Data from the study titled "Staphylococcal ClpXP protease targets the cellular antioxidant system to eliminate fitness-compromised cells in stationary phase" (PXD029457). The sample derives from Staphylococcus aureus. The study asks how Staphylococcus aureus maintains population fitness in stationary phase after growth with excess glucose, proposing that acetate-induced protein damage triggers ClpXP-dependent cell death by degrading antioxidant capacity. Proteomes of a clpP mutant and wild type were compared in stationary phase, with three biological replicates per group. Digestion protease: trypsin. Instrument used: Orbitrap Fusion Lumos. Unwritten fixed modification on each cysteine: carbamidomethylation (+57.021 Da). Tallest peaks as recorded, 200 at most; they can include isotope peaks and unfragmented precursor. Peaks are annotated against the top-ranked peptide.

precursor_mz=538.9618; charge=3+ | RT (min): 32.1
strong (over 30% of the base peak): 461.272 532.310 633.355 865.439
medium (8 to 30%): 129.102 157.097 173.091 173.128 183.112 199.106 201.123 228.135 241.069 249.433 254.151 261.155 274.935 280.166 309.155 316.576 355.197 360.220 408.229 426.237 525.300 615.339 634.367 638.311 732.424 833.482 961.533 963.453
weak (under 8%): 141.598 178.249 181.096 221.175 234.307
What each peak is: 129.102: a2; 157.097: b2; 173.091: int AT; 173.128: int TV-CO; 181.096: int PT-H2O; 183.112: int TV-H2O; 199.106: int PT; 201.123: int TV; 228.135: b3; 261.155: y2; 360.220: y3; 408.229: b5-H2O; 426.237: b5; 461.272: y4; 525.300: b6; 532.310: y5; 615.339: y6-H2O; 633.355: y6; 732.424: y7; 833.482: y8; 865.439: b10-H2O; 961.533: y10
ID: VGAPTVEGATVTATVNK (high)
PTMs: none
Elemental formula: C69H119N19O25
Error: +0.7 ppm
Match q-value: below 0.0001
Species: Staphylococcus aureus
Precursor neutral mass: 1613.864 Da
Order not fixed by the main ion series: V1-G2, P4-T5, G8-A9, N16-K17